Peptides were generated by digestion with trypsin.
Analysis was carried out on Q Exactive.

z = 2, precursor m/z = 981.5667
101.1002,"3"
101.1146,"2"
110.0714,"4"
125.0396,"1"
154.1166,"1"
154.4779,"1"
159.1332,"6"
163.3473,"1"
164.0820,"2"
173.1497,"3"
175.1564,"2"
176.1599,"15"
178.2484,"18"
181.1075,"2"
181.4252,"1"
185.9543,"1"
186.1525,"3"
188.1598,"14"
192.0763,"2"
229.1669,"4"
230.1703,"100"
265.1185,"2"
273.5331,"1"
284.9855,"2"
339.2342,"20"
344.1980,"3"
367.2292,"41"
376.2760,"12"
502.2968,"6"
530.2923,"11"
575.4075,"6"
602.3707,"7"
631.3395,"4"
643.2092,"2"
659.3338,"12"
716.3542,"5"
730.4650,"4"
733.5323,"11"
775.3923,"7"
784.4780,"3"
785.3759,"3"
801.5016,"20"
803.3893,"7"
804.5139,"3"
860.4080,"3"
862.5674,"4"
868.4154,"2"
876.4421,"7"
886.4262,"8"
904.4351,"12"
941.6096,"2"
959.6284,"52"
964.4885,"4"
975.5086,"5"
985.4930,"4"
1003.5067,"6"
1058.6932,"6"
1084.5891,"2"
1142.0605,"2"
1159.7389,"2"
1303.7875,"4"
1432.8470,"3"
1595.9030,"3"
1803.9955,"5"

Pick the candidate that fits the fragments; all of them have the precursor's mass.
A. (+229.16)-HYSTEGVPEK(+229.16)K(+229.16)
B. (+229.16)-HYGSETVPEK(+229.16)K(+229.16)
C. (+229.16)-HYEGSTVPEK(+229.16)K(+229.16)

C, (+229.16)-HYEGSTVPEK(+229.16)K(+229.16).

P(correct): 99%
Matched peaks: 230.17 = intact tag; 959.63 = y4; 367.23 = b1; 339.23 = a1; 659.33 = b3; 376.28 = y1; 904.44 = b6; 733.53 = y2; 530.29 = b2; 886.43 = b6-H2O; 876.44 = a6; 803.39 = b5; 775.39 = a5; 502.30 = a2; 1058.69 = y5; 1003.51 = b7; 975.51 = a7; 716.35 = b4; 110.07 = Imm-H; 631.34 = a3; 985.49 = b7-H2O; 862.57 = y3; 1303.79 = y8; 1595.90 = y10; 785.38 = b5-H2O; 1432.85 = y9; 1159.74 = y6; 941.61 = y4-H2O